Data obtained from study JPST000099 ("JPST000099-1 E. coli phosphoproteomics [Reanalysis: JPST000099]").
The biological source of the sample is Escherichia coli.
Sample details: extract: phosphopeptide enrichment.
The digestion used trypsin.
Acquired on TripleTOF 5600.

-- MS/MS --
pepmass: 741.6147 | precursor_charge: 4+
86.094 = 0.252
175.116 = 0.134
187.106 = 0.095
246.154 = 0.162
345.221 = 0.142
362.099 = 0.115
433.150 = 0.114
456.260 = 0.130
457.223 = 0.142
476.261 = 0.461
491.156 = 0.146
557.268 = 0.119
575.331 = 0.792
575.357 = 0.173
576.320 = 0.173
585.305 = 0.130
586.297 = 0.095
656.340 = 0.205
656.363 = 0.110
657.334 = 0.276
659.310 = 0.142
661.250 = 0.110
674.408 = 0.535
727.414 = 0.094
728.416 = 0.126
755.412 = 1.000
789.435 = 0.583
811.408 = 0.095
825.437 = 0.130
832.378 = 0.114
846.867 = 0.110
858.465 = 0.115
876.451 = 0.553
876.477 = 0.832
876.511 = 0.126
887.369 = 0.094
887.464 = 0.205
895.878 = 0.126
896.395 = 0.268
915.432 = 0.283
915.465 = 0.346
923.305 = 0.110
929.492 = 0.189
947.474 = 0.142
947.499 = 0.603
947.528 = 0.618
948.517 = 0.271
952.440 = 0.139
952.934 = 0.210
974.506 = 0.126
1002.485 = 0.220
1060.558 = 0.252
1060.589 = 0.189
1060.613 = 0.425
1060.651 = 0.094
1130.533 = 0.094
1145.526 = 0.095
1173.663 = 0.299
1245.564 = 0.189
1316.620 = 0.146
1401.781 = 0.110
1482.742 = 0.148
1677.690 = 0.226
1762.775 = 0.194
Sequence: VERAEAVC(+57.02)SQDAMDDIILASDVVMVAR
Estimated confidence: 99%
PTMs: carbamidomethylation on C8; Monoisotopic mass: 2962.4198 Da; Cleavages seen: 21 of 26; Source protein: Pyruvate kinase II (pykA, P21599); Species: Escherichia coli; Observed mass: 2962.430 Da; Stretches of unproven order: V1-A4, A12-D14
What each peak is:
- immonium L/I, 86.094
- y1, 175.116
- y2, 246.154
- y3, 345.221
- b4, 456.260
- y4, 476.261
- int(C(+57.02)SQD), 491.156
- y5, 575.331
- b5, 585.305
- b6, 656.340
- y6, 674.408
- a7, 727.414
- b7, 755.412
- y7, 789.435
- y8-H2O, 858.465
- y8, 876.451
- b16-NH3++, 887.369
- b16++, 895.878
- b8, 915.432
- y9-H2O, 929.492
- y9, 947.499
- b17++, 952.440
- b17++ iso1, 952.934
- b9, 1002.485
- y10, 1060.589
- b10, 1130.533
- b21++, 1145.526
- y11, 1173.663
- b11, 1245.564
- y13, 1401.781
- b15, 1677.690